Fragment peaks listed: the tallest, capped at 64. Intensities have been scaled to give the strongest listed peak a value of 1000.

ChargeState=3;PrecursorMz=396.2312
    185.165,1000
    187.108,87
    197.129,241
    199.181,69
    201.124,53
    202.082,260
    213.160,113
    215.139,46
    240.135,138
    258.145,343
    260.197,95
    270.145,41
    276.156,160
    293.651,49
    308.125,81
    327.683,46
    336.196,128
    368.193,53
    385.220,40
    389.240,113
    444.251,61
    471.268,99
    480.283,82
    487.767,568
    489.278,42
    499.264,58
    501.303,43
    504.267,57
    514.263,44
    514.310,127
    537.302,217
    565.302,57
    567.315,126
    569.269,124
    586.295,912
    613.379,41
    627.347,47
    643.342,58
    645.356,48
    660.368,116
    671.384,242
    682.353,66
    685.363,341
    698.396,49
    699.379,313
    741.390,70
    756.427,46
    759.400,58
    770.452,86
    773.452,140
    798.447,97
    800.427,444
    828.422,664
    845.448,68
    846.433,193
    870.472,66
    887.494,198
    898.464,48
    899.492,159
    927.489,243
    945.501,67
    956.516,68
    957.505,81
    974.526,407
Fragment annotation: y(2) (276.156) | y(3) (389.240) | y(4) (504.267) | y(5) (660.368) | y(6) (773.452) | y(7) (887.494) | y(7)²⁺ (444.251) | y(8) (974.526) | y(8)²⁺ (487.767) | y(9)²⁺ (537.302) | b(2) (213.160) | b(7) (798.447) | y(2)-H2O (258.145) | y(5)-NH3 (643.342) | y(6)-NH3 (756.427) | y(7)-NH3 (870.472) | y(8)-H2O (956.516) | y(8)-NH3 (957.505) | a(2) (185.165) | a(7) (770.452) | IRD internal (385.220) | SNIR internal (471.268) | NIRD internal (499.264) | RDIE internal (514.263)
Likeliest peptide: LVSNIRDIEK
Estimated confidence: 99%
Chemical formula: C51H91N15O17
Calculated mass: 1185.6717 Da
Precursor mass error: +0.0 ppm
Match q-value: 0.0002
From protein: Sialic acid synthase (CT0825, Q8KE65)
Taxon: Chlorobaculum tepidum
Neutral mass: 1185.672 Da

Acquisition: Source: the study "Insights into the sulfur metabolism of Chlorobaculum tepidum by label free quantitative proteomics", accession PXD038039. Taxon: Chlorobaculum tepidum TLS. Recorded for this sample: material: extracellular sulfur globules; time: 40 hours post incubation. Cleaved with trypsin. Fragmentation used: HCD.